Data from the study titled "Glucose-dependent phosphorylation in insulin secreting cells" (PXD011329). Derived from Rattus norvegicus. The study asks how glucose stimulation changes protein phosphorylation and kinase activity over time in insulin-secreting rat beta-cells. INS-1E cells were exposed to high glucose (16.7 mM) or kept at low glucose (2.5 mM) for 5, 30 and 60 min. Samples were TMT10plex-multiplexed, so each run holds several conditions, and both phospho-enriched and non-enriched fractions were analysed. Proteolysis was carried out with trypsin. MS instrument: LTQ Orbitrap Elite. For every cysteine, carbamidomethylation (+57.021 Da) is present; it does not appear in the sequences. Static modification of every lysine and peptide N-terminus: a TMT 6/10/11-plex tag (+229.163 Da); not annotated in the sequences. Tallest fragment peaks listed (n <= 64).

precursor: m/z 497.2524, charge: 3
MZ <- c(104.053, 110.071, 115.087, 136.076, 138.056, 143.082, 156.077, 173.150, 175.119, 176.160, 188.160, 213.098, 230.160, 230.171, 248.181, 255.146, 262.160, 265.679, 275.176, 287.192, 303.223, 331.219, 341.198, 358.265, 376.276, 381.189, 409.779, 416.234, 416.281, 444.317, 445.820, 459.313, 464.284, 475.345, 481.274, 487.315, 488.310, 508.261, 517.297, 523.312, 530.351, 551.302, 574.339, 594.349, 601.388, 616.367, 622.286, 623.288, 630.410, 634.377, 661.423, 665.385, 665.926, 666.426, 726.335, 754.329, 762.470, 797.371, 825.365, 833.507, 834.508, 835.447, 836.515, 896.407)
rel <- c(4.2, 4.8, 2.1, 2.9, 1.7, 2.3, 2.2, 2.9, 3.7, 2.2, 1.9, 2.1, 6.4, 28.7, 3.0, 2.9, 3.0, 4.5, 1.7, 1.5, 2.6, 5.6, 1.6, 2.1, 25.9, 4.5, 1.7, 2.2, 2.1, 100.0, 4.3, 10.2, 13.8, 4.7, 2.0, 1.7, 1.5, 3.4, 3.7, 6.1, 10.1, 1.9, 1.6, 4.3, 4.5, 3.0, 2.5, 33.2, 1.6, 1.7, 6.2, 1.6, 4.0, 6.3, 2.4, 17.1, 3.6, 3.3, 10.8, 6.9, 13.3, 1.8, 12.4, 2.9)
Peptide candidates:
1) YDDMAAAM(ox)K (confident, 99%)
Calculated monoisotopic mass: 1488.7358 Da
Share of listed intensity explained: 42%
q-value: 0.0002
Measured neutral mass: 1488.735 Da
Stretches of unproven order: Y1-D2
Peak assignments: imm. M (104.053); imm. Y (136.076); y2-CH4SO++ (230.160); cleaved tag (230.171); y2++ (262.160); y1-H2O+ (358.265); y1+ (376.276); y2-CH4SO+ (459.313); b2+ (508.261); y2+ (523.312); y3-CH4SO+ (530.351); y3+ (594.349); y4-CH4SO+ (601.388); b3+ (623.288); y4+ (665.385); a4+ (726.335); b4+ (754.329); a5+ (797.371); b5+ (825.365); b6+ (896.407)